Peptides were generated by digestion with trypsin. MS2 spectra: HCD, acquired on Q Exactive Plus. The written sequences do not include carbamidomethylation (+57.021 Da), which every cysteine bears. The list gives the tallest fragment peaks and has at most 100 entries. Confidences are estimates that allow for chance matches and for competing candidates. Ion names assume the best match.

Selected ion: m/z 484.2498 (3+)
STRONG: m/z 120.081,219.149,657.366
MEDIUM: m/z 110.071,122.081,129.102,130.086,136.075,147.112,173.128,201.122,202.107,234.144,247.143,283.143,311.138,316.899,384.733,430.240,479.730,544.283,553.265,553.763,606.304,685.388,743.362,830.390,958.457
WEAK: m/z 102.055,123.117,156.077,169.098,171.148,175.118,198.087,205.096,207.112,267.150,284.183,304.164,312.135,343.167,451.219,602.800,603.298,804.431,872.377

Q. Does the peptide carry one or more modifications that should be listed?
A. No, none to report.

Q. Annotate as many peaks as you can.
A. 147.11 y1 +K, 234.14 y2 +S, 606.30 y6, 743.36 y7 +H, 830.39 y8 +S, 451.22 y9++ +A, 958.46 y10 +G, 479.73 y10++, 553.27 y11++ +F, 602.80 y12++ +V, 247.14 b2 +FV, 129.10 y1-H2O, 130.09 y1-NH3, 219.15 a2, 205.10 int(FG), 304.16 int(VFG), 102.06 immonium E, 110.07 immonium H, 120.08 immonium F, 553.76 y11++ iso1, 603.30 y12++ iso1

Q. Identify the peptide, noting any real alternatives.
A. FVVFGASHSEGVSK (prob. 99%)

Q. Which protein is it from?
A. RstB1 protein (VC_1453, Q9KS11), residues 13 to 26.